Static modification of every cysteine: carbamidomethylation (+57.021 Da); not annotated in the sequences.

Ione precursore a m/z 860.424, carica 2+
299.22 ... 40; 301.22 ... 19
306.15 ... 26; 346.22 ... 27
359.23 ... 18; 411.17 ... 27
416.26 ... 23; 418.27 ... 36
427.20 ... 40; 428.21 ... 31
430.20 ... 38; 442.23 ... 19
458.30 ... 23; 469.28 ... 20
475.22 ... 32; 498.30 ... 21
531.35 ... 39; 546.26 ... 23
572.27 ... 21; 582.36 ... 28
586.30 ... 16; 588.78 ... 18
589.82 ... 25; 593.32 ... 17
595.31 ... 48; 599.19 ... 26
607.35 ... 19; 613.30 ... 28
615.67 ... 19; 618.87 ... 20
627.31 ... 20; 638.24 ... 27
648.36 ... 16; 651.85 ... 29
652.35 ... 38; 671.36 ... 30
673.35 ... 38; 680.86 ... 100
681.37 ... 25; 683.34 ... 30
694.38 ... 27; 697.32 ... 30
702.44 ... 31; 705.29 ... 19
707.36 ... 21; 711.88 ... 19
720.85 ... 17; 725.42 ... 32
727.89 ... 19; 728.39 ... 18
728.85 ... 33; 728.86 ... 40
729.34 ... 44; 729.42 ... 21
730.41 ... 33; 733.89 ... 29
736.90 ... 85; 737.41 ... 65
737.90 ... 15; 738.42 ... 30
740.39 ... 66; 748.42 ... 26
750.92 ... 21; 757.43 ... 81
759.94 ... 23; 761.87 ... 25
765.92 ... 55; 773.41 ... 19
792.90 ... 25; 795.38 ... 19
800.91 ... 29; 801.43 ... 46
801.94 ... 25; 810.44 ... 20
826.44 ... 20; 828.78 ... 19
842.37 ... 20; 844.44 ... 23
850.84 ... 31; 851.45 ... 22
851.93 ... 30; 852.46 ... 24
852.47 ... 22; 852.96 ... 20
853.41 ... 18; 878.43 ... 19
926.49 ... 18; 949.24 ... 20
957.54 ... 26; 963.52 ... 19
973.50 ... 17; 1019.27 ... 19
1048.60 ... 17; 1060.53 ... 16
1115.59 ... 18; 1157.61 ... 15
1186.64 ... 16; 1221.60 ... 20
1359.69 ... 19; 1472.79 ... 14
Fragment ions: 418.27 y5, 531.35 y6, 963.52 y10, 416.26 b4, 757.43 b7, 844.44 b8, 973.50 b9, 1060.53 b10, 595.31 b11(2+), 1359.69 b13, 1472.79 b14, 736.90 b14(2+), 627.31 b6-17, 740.39 b7-17, 826.44 b8-18, 729.42 a7 or y8-18, 851.45 precursor-18(2+)
Best candidate: KTDANNISESEIGIGAT (prob. 0.99)
Theoretical neutral mass: 1718.8323 Da
Explained intensity: 21%
Backbone bonds with an ion: 9 of 16
From protein: Protein transport protein SEC23 (SEC23, P15303)
Location: 426-442
Species: Saccharomyces cerevisiae
Order not shown by the fragments: K1-A4, N5-I7, G15-T17

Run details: Sampled organism(s): Saccharomyces cerevisiae. Label-free proteomics of vacuoles isolated from wild-type and vps35Δ (retromer-deficient) Saccharomyces cerevisiae BY4741 cells harvested at stationary phase. The aim is to identify retromer cargoes that accumulate on vacuoles when retromer fails and that promote vacuolar membrane curvature linked to lipid droplet degradation. Recorded for this sample: strain: BY4741; material: isolated vacuoles; genotype: wild type; time: stationary phase. The protein sample was treated with trypsin for digestion. Fragments were measured at unit resolution, so match them within 0.5 m/z.